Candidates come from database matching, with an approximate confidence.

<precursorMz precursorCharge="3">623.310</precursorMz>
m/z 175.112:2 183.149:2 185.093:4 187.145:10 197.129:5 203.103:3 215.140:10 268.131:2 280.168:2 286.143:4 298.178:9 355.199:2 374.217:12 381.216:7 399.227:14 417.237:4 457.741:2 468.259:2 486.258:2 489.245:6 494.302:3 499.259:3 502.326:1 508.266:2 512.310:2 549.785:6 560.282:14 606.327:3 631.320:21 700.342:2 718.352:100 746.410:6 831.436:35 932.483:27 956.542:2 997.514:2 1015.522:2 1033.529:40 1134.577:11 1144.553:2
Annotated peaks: 746.410 = y(8), 956.542 = y(10) +PI, 486.258 = y(5)-NH3
Peptide candidates: {"EM[Oxidation]YNSLGTPISGVAEGVK": 0.60, "other": 0.40}

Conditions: The sample was prepared from Pyropia haitanensis. Sample conditions: material: thalli; treatment: hydrated (control). Proteins were cut into peptides with trypsin. Spectra were acquired by HCD fragmentation; the instrument was Orbitrap Fusion Lumos.